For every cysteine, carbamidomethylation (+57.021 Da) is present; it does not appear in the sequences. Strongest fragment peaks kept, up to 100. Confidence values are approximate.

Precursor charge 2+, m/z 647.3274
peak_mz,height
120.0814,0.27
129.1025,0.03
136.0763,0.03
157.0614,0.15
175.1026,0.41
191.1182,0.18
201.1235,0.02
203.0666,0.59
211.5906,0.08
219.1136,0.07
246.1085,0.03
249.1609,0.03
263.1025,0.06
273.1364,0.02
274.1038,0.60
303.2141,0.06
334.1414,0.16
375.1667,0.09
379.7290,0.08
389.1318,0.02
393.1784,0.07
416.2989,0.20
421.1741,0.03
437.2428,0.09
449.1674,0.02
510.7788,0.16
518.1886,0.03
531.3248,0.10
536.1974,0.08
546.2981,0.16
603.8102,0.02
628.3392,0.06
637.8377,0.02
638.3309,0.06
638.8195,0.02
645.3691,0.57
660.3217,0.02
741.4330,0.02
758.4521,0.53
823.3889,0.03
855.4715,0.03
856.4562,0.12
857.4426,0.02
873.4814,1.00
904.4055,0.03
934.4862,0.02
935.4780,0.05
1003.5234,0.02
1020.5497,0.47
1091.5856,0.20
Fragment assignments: 303.2141 -> y2 +KR; 416.2989 -> y3 +L; 531.3248 -> y4 +D; 645.3691 -> y5 +N; 758.4521 -> y6 +I; 379.7290 -> y6²⁺; 873.4814 -> y7 +D; 437.2428 -> y7²⁺; 1020.5497 -> y8 +F; 510.7788 -> y8²⁺; 1091.5856 -> y9 +A; 546.2981 -> y9²⁺; 603.8102 -> y10²⁺ +D; 203.0666 -> b2 +SD; 274.1038 -> b3 +A; 421.1741 -> b4 +F; 536.1974 -> b5 +D; 628.3392 -> y5-NH3; 741.4330 -> y6-NH3; 855.4715 -> y7-H2O; 856.4562 -> y7-NH3; 1003.5234 -> y8-NH3; 518.1886 -> b5-H2O; 246.1085 -> a3; 393.1784 -> a4; 638.8195 -> precursor-NH3²⁺; 191.1182 -> internal AF-CO; 219.1136 -> internal AF; 263.1025 -> internal FD; 334.1414 -> internal DAF; 449.1674 -> internal DAFD; 120.0814 -> Imm-F
Candidates, best first:
#1 SDAFDINDLKR 0.99
Modified residues: none | Chemical formula: C55H88N16O20 | Cleavages seen: 9 of 10 | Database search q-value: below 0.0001 | Precursor neutral mass: 1292.640 Da

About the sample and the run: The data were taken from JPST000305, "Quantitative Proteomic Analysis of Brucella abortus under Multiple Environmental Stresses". Taxonomy: Brucella abortus. Digestion of the proteins employed trypsin. The peptides were measured on Q Exactive.